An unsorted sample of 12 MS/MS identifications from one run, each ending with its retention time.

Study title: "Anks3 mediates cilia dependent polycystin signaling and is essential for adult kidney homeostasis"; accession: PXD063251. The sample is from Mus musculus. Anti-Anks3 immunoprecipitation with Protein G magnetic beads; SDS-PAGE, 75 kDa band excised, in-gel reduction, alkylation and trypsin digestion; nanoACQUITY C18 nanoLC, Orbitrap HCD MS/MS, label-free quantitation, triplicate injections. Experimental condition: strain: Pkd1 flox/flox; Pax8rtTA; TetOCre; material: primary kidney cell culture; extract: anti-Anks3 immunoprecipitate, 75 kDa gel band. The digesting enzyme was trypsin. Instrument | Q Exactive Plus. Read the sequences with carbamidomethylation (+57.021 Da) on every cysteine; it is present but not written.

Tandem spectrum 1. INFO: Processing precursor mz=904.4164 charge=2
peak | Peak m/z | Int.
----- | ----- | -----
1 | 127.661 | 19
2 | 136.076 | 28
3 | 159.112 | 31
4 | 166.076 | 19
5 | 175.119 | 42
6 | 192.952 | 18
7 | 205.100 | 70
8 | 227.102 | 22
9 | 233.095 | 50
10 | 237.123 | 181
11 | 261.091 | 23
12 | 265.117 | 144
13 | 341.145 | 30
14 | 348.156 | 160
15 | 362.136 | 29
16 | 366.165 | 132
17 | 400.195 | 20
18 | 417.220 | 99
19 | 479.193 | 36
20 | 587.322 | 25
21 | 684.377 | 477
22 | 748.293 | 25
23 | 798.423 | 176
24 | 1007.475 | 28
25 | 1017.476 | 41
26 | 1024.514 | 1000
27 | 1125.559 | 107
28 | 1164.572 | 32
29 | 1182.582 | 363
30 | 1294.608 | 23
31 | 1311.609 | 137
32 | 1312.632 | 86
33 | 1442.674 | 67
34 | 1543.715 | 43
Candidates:
  TYTMEGTPENPGINQR | 99%
Ion assignments:
| m/z | ion |
|---|---|
| 1024.514 | y9 |
| 684.377 | y6 |
| 1182.582 | y11 |
| 237.123 | a2 |
| 798.423 | y7 |
| 348.156 | b3-H2O |
| 265.117 | b2 |
| 1311.609 | y12 |
| 366.165 | b3 |
| 1125.559 | y10 |
| 417.220 | y3 |
| 205.100 | internal TM-CO |
| 1442.674 | y13 |
| 233.095 | internal TM |
| 1543.715 | y14 |
| 175.119 | y1 |
| 479.193 | b4-H2O |
| 1164.572 | y11-H2O |
| 341.145 | internal PEN |
| 362.136 | internal TME |
| 1007.475 | y9-NH3 |
| 136.076 | imm Y |
| 587.322 | y5 |
| 261.091 | internal ME |
| 1294.608 | y12-NH3 |
| 227.102 | internal PE |
| 400.195 | y3-NH3 |
Retention time: 63.4 min

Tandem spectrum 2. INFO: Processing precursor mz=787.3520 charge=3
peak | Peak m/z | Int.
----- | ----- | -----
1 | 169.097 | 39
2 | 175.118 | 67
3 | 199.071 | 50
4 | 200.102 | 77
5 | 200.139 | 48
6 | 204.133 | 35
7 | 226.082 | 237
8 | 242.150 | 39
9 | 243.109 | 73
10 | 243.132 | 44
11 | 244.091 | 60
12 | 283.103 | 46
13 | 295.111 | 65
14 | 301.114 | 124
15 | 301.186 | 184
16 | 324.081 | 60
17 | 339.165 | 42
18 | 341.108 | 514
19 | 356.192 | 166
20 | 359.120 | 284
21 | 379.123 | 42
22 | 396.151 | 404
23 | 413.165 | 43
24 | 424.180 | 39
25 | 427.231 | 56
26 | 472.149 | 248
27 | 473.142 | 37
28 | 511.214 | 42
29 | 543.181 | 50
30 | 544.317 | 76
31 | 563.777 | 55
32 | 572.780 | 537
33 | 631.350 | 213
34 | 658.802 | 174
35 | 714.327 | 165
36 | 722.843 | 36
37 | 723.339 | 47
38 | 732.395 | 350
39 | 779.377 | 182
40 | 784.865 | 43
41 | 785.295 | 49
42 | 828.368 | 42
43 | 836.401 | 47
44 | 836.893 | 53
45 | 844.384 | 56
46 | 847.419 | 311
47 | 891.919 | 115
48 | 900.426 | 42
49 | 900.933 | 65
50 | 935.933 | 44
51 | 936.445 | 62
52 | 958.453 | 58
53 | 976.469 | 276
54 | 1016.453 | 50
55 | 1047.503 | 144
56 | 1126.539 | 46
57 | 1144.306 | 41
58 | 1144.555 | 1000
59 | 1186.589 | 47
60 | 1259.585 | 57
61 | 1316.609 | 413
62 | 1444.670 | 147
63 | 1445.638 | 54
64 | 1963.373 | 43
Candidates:
  ENDMAQNLQGDPAEDTSSRPGK | 99%
Ion assignments:
| m/z | ion |
|---|---|
| 1144.555 | y11 |
| 572.780 | y11++ |
| 341.108 | b3-H2O |
| 1316.609 | y13 |
| 732.395 | y7 |
| 847.419 | y8 |
| 359.120 | b3 |
| 976.469 | y9 |
| 472.149 | b4-H2O |
| 226.082 | b2-H2O |
| 631.350 | y6 |
| 301.186 | y3 |
| 779.377 | y15++ |
| 658.802 | y13++ |
| 356.192 | internal QNL |
| 714.327 | y14-NH3++ |
| 1444.670 | y14 |
| 1047.503 | y10 |
| 301.114 | internal QGD |
| 891.919 | y17-NH3++ |
| 200.102 | internal AQ |
| 544.317 | y5 |
| 243.109 | internal QN |
| 900.933 | y17++ isotope |
| 244.091 | b2 |
| 958.453 | y9-H2O |
| 1259.585 | y12 |
| 427.231 | internal AQNL |
| 563.777 | y11-H2O++ |
| 543.181 | b5-H2O |
| 785.295 | b7-H2O |
| 836.401 | y16++ |
| 723.339 | y14++ isotope |
| 1126.539 | y11-H2O |
| 935.933 | y18++ |
| 413.165 | internal DPAE |
| 900.426 | y17++ |
| 242.150 | internal LQ |
| 169.097 | internal PA |
| 473.142 | b4-NH3 |
| 722.843 | y14++ |
| 204.133 | y2 |
Retention time: 53.7 min

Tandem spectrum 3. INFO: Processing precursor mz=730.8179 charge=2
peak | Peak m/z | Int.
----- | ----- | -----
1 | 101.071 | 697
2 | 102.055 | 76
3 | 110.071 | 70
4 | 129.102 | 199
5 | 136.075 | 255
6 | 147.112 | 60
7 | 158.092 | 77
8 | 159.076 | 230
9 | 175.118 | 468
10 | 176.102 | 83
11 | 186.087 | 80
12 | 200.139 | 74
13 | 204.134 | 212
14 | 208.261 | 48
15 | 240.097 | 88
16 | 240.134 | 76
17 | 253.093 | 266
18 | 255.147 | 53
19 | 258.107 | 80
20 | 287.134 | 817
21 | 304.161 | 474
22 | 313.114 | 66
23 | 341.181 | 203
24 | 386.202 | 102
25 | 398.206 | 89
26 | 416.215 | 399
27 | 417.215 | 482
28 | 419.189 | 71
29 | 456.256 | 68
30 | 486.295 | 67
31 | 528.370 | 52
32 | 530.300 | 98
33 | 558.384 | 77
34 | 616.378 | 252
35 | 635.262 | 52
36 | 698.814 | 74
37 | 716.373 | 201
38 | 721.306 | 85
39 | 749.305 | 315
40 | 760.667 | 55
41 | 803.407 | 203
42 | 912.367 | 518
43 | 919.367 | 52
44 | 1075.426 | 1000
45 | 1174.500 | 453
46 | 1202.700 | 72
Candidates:
  TGQVYYNTDDER | 99%
Ion assignments:
| m/z | ion |
|---|---|
| 1075.426 | y8 |
| 287.134 | b3 |
| 101.071 | imm Q |
| 912.367 | y7 |
| 304.161 | y2 |
| 175.118 | y1 |
| 1174.500 | y9 |
| 749.305 | y6 |
| 136.075 | imm Y |
| 159.076 | b2 |
| 386.202 | b4 |
| 186.087 | internal GQ |
| 158.092 | y1-NH3 |
| 102.055 | imm E |
| 419.189 | y3 |
| 635.262 | y5 |
Retention time: 41.9 min

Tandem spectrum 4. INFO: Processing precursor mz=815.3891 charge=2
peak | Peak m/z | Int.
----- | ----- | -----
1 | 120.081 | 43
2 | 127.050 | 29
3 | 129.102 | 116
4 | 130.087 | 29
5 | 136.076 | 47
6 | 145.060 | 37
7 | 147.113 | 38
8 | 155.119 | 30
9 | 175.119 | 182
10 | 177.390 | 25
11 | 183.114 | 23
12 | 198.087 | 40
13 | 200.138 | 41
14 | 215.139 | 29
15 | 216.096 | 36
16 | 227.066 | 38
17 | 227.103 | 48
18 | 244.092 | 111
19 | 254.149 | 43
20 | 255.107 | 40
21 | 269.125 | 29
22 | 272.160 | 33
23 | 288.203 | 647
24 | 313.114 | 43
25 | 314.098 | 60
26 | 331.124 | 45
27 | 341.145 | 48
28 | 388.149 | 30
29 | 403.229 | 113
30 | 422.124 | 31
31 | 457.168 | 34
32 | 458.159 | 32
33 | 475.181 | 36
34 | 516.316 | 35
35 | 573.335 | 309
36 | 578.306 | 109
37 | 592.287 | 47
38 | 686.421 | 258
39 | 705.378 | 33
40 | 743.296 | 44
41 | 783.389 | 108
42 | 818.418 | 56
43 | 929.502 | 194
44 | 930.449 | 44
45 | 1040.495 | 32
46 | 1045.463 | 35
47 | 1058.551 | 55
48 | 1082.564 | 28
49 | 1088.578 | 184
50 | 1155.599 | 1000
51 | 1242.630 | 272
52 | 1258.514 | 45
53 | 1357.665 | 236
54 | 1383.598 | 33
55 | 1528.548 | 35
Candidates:
  GSQDSPENELGLDLR | 99%
Ion assignments:
| m/z | ion |
|---|---|
| 1155.599 | y10 |
| 288.203 | y2 |
| 573.335 | y5 |
| 1242.630 | y11 |
| 686.421 | y6 |
| 1357.665 | y12 |
| 929.502 | y8 |
| 175.119 | y1 |
| 403.229 | y3 |
| 244.092 | internal QD |
| 578.306 | y10++ |
| 1058.551 | y9 |
| 227.103 | internal PE |
| 341.145 | internal PEN |
| 331.124 | internal SQD |
| 313.114 | internal SQD-H2O |
| 198.087 | internal SQ-H2O |
| 255.107 | b3-H2O |
| 145.060 | b2 |
| 216.096 | internal SQ |
| 475.181 | b5 |
| 516.316 | y4 |
| 457.168 | b5-H2O |
| 458.159 | b5-NH3 |
| 388.149 | b4 |
| 127.050 | b2-H2O |
Retention time: 99.9 min

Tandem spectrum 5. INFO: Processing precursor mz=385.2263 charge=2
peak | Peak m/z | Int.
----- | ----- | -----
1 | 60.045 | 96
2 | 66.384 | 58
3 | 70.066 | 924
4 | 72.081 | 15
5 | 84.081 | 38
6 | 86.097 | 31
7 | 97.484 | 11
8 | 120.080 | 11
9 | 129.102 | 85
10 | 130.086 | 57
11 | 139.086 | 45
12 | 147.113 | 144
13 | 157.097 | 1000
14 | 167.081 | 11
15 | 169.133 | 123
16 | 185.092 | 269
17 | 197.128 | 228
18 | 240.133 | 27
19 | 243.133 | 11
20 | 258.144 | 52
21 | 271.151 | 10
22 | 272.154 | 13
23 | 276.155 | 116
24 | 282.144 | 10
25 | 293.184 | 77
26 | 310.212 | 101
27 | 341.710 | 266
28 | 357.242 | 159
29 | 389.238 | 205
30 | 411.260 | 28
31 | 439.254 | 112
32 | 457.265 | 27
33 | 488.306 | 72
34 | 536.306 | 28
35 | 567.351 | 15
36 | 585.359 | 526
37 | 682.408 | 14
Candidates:
  SPPVLEK | 99%
Ion assignments:
| m/z | ion |
|---|---|
| 157.097 | a2 |
| 70.066 | imm P |
| 585.359 | y5 |
| 185.092 | b2 |
| 341.710 | y6++ |
| 197.128 | internal PV |
| 389.238 | y3 |
| 147.113 | y1 |
| 169.133 | internal PV-CO |
| 276.155 | y2 |
| 439.254 | internal PVLE |
| 310.212 | internal PVL |
| 60.045 | a1 |
| 129.102 | y1-H2O |
| 293.184 | y5++ |
| 488.306 | y4 |
| 130.086 | y1-NH3 |
| 258.144 | y2-H2O |
| 84.081 | imm K-NH3 |
| 86.097 | imm L/I |
| 536.306 | internal PPVLE |
| 72.081 | imm V |
| 567.351 | y5-H2O |
| 682.408 | y6 |
| 243.133 | internal LE |
| 167.081 | b2-H2O |
| 282.144 | b3 |
Retention time: 36.4 min

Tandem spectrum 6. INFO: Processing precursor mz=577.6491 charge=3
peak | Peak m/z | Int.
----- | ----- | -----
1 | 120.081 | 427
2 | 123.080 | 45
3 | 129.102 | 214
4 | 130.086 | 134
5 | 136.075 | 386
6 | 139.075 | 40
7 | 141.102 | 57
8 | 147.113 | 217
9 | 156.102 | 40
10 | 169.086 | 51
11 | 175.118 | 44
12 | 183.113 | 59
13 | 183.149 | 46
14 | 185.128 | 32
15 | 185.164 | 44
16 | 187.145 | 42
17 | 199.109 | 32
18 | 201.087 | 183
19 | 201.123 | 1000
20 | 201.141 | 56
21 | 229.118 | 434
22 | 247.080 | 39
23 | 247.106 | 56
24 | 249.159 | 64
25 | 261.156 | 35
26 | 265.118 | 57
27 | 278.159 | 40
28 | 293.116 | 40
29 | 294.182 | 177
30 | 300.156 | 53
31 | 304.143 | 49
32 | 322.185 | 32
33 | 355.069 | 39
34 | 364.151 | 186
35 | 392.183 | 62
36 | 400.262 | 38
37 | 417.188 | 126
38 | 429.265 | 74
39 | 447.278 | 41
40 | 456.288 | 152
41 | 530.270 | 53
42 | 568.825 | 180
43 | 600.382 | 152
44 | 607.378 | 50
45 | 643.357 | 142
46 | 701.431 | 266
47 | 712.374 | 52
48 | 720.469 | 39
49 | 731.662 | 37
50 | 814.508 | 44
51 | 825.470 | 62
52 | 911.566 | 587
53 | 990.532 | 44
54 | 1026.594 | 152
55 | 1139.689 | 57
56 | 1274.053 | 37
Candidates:
  DLAEYLDPLTTVRPK | 99%
Ion assignments:
| m/z | ion |
|---|---|
| 201.123 | a2 |
| 911.566 | y8 |
| 229.118 | b2 |
| 136.075 | imm Y |
| 701.431 | y6 |
| 147.113 | y1 |
| 129.102 | y1-H2O |
| 364.151 | internal AEY |
| 201.087 | internal AE |
| 456.288 | y8++ |
| 600.382 | y5 |
| 1026.594 | y9 |
| 643.357 | y11-NH3++ |
| 130.086 | y1-NH3 |
| 392.183 | internal YLD |
| 265.118 | internal EY-CO |
| 300.156 | b3 |
| 814.508 | y7 |
| 447.278 | y8-H2O++ |
| 293.116 | internal EY |
| 185.128 | internal LA |
Retention time: 134.9 min

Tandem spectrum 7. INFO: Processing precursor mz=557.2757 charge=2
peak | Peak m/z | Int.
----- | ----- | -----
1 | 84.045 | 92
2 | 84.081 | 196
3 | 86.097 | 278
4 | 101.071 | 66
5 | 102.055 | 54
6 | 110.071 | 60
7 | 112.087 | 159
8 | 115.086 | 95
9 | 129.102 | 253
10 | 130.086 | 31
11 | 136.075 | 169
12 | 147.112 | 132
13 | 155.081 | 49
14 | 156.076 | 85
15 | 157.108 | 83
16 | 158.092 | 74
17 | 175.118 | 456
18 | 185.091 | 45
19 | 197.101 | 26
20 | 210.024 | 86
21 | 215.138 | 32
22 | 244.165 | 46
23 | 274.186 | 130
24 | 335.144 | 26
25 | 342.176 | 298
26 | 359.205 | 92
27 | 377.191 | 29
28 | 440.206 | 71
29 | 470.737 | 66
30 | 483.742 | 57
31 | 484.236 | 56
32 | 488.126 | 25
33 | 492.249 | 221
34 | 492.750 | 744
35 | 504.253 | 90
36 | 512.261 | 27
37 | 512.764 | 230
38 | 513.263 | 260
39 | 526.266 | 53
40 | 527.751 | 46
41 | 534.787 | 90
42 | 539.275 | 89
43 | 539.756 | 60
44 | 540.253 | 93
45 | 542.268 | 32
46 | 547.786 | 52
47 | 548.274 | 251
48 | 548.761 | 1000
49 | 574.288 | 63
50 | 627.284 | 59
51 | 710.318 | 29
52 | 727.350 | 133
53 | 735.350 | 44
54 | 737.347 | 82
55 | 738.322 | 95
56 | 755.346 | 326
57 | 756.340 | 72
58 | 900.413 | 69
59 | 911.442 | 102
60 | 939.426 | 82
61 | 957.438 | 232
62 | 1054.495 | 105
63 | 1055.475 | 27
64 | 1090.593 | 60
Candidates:
  RGYYSQPSR | 99%
Ion assignments:
| m/z | ion |
|---|---|
| 548.761 | p-NH3++ |
| 175.118 | y1 |
| 755.346 | b6 |
| 342.176 | y3-NH3 |
| 548.274 | p-H2O++ |
| 957.438 | y8 |
| 136.075 | imm Y |
| 112.087 | imm R-NH3 |
| 727.350 | a6 |
| 738.322 | b6-NH3 |
| 540.253 | b4 |
| 84.045 | imm Q-NH3 |
| 359.205 | y3 |
| 157.108 | y1-H2O |
| 939.426 | b8 |
| 737.347 | y6 |
| 158.092 | y1-NH3 |
| 900.413 | y7 |
| 101.071 | imm Q |
| 574.288 | y5 |
| 627.284 | b5 |
| 185.091 | internal PS |
| 377.191 | b3 |
| 512.261 | a4 |
| 197.101 | b2-NH3 |
Retention time: 27.4 min

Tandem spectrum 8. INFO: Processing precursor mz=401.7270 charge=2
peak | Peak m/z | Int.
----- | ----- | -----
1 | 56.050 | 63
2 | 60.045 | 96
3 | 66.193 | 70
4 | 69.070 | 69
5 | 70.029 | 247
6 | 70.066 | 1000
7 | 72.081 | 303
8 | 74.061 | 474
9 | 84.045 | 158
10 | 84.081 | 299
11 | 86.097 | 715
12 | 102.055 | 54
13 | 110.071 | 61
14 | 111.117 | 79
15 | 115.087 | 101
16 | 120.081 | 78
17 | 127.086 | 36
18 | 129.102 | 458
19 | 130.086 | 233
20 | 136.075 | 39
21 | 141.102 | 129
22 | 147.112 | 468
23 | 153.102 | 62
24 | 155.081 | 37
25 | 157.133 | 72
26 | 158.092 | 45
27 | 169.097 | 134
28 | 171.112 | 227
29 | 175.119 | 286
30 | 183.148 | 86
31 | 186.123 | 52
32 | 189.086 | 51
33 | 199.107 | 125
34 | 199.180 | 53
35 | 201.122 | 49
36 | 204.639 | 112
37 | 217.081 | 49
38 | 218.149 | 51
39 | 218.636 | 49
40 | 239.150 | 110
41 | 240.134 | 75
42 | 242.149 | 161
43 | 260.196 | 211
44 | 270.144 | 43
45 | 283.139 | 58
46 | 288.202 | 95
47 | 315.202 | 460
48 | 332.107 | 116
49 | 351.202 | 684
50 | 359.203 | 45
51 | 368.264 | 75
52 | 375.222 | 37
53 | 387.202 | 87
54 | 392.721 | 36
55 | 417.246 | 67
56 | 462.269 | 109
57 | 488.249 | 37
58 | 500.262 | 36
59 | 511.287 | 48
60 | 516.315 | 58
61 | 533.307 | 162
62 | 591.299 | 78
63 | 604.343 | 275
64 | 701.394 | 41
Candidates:
  TPAAFPAK | 99%
Ion assignments:
| m/z | ion |
|---|---|
| 70.066 | imm P |
| 351.202 | y7++ |
| 74.061 | a1 |
| 147.112 | y1 |
| 315.202 | y3 |
| 129.102 | y1-H2O |
| 84.081 | imm K-NH3 |
| 604.343 | y6 |
| 130.086 | y1-NH3 |
| 171.112 | a2 |
| 533.307 | y5 |
| 242.149 | a3 |
| 169.097 | internal PA |
| 141.102 | internal PA-CO |
| 199.107 | b2 |
| 462.269 | y4 |
| 387.202 | internal PAAF |
| 120.081 | imm F |
| 240.134 | internal PAA |
| 218.149 | y2 |
| 201.122 | y2-NH3 |
| 270.144 | b3 |
| 701.394 | y7 |
| 488.249 | b5 |
| 392.721 | p-H2O++ |
Retention time: 41.3 min

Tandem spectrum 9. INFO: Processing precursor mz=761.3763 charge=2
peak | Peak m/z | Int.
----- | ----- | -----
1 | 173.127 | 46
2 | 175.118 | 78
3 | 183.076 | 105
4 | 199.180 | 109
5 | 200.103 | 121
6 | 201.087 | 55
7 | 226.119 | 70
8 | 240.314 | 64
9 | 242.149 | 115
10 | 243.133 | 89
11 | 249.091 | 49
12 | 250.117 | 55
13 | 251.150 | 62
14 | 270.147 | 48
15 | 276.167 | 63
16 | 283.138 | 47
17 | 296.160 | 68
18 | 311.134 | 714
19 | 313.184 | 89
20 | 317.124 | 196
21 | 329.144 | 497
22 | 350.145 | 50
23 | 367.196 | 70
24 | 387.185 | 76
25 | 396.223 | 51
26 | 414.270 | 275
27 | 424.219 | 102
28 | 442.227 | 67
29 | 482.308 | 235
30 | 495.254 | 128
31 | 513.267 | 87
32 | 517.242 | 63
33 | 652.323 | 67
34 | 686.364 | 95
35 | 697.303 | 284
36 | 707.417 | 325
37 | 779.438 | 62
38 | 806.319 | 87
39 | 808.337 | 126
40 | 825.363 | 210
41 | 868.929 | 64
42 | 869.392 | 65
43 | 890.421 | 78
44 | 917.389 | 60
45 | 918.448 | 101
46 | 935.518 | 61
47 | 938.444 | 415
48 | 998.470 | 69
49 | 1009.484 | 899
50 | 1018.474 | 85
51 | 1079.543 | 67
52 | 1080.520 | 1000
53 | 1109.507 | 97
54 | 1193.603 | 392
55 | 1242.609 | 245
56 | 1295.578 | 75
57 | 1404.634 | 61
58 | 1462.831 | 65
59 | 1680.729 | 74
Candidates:
  EAQLAALQYEEEK | 99%
Ion assignments:
| m/z | ion |
|---|---|
| 1080.520 | y9 |
| 1009.484 | y8 |
| 311.134 | b3-H2O |
| 329.144 | b3 |
| 938.444 | y7 |
| 1193.603 | y10 |
| 697.303 | y5 |
| 825.363 | y6 |
| 495.254 | b5-H2O |
| 808.337 | y6-NH3 |
| 200.103 | internal AQ |
| 242.149 | internal QL |
| 183.076 | b2-H2O |
| 424.219 | b4-H2O |
| 313.184 | internal AQL |
| 513.267 | b5 |
| 387.185 | y3-H2O |
| 442.227 | b4 |
| 652.323 | y11-H2O++ |
| 201.087 | b2 |
Looks chimeric with: SSLCVNGSHVYNEEPQPPLR (3+), giving y1 175.118, y4 482.308, y6 707.417, y9 1079.543, y10 1242.609
Retention time: 77.3 min

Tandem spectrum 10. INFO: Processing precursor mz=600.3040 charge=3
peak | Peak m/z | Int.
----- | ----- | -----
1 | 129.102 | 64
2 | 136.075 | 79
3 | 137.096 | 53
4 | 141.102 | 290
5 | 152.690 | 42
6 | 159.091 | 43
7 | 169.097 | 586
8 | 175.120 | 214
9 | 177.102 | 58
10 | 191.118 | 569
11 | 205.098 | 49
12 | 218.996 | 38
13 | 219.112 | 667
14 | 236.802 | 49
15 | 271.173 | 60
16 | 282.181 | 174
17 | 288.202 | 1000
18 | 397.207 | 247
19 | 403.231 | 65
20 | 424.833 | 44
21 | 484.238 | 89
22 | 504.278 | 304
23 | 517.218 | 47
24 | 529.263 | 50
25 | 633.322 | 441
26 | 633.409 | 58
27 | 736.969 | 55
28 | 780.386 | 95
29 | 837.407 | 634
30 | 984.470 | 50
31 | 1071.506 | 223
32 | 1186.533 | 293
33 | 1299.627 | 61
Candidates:
  AFIPAIDSFGFETDLR | 99%
Ion assignments:
| m/z | ion |
|---|---|
| 288.202 | y2 |
| 219.112 | b2 |
| 837.407 | y7 |
| 169.097 | internal PA |
| 191.118 | a2 |
| 633.322 | y5 |
| 504.278 | y4 |
| 1186.533 | y10 |
| 141.102 | internal PA-CO |
| 397.207 | internal PAID |
| 1071.506 | y9 |
| 175.120 | y1 |
| 282.181 | internal IPA |
| 780.386 | y6 |
| 484.238 | internal PAIDS |
| 403.231 | y3 |
| 1299.627 | y11 |
| 271.173 | y2-NH3 |
| 177.102 | internal FG-CO |
| 984.470 | y8 |
| 205.098 | internal FG |
Retention time: 155.5 min

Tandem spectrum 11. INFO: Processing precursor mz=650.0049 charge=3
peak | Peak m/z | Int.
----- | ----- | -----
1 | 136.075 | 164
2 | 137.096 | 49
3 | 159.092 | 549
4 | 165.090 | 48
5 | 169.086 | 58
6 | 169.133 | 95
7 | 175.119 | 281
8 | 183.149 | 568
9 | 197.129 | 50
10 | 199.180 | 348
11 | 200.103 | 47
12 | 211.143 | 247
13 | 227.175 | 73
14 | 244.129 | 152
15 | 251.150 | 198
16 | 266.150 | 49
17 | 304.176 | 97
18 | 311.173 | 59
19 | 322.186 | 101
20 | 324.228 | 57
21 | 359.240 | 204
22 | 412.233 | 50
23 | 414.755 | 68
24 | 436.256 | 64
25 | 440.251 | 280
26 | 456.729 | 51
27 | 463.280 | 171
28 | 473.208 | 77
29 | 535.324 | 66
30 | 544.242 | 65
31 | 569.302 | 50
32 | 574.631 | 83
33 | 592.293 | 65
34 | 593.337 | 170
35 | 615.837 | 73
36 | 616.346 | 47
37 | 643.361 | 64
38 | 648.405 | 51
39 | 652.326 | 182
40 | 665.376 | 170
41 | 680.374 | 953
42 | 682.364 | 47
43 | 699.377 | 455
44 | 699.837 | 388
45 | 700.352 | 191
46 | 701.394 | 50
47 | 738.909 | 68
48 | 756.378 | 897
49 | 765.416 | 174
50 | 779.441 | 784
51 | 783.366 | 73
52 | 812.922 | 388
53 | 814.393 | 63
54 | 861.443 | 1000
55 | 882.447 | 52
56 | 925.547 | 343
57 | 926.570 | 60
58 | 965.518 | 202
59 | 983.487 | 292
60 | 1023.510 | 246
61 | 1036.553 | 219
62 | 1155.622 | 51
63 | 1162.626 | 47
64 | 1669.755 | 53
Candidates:
  KDPVPDLM[Oxidation]AWVSSFAIR | 99%
Ion assignments:
| m/z | ion |
|---|---|
| 680.374 | y6 |
| 779.441 | y7 |
| 159.092 | imm W |
| 983.487 | b9 |
| 175.119 | y1 |
| 440.251 | b4 |
| 1036.553 | y9 |
| 359.240 | y3 |
| 965.518 | y8 |
| 652.326 | b6 |
| 765.416 | b7 |
| 593.337 | y5 |
| 244.129 | b2 |
| 473.208 | internal PDLM[Oxidation] |
| 544.242 | internal PDLM[Oxidation]A |
| 592.293 | y10++ |
| 456.729 | b8++ |
Retention time: 157.7 min

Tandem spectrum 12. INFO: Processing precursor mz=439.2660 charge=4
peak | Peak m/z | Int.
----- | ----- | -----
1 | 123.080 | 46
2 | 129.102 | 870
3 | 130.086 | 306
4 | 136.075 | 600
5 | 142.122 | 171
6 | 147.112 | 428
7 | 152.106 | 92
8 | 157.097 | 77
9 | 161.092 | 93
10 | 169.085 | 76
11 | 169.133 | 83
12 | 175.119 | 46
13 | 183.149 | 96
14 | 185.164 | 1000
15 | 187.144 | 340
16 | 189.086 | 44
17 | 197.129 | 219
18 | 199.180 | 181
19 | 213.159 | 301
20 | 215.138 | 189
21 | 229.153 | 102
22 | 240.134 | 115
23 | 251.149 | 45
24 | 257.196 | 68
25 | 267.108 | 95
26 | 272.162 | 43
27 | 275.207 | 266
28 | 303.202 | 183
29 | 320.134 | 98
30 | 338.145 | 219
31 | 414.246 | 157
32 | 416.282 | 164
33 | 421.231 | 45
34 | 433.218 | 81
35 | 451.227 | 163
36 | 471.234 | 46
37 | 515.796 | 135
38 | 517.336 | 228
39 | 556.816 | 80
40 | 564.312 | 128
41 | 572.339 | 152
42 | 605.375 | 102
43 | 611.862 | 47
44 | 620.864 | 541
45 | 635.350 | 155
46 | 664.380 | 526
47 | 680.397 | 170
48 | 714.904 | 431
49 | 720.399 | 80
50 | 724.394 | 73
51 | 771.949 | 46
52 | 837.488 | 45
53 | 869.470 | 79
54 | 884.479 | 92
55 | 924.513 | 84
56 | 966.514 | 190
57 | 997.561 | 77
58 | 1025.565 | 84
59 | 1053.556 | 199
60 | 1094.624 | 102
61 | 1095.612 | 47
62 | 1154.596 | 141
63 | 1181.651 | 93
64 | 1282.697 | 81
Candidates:
  VILTSPLIRDELEKK | 99%
Ion assignments:
| m/z | ion |
|---|---|
| 185.164 | a2 |
| 129.102 | y1-H2O |
| 620.864 | y10++ |
| 664.380 | y11++ |
| 714.904 | y12++ |
| 147.112 | y1 |
| 130.086 | y1-NH3 |
| 213.159 | b2 |
| 275.207 | y2 |
| 517.336 | y4 |
| 414.246 | y10+++ |
| 572.339 | y9++ |
| 515.796 | y8++ |
| 724.394 | internal PLIRDE |
| 257.196 | y2-H2O |
| 611.862 | y10-H2O++ |
Retention time: 99.0 min